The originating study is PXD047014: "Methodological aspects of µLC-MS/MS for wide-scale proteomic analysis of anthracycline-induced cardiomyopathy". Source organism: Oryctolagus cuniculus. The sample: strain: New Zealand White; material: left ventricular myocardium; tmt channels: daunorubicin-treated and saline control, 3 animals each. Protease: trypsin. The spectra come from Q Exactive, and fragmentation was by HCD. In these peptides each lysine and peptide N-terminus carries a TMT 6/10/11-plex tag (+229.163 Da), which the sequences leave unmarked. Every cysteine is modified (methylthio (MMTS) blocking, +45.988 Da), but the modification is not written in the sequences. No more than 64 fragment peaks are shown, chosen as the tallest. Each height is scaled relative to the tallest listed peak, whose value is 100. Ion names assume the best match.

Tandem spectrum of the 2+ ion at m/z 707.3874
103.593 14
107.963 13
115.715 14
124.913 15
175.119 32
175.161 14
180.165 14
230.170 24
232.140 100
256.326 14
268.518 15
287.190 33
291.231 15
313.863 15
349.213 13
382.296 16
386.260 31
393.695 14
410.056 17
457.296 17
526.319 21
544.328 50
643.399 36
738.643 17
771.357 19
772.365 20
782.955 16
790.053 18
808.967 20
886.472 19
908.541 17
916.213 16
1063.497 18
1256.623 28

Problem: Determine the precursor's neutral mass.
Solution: With 1.00728 as the proton mass, (m/z − 1.00728) × 2 = 1412.760 Da.

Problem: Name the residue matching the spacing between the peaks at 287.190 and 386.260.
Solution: Peak-to-peak difference 99.070; matches valine (V), residue mass 99.068.

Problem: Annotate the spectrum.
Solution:
* 232.140 = y2
* 544.328 = b4
* 643.399 = b5
* 287.190 = b1
* 175.119 = y1
* 386.260 = b2
* 230.170 = whole tag
* 526.319 = b4-H2O
* 771.357 = y7
* 457.296 = b3

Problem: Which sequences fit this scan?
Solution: GVASVPTPEDGR (fairly high, 90%)

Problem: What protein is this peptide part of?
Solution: Solute carrier family 12 member 7 (SLC12A7, Q7YRU6), residues 418 to 429.

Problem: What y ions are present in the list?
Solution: y1, y2 and y7.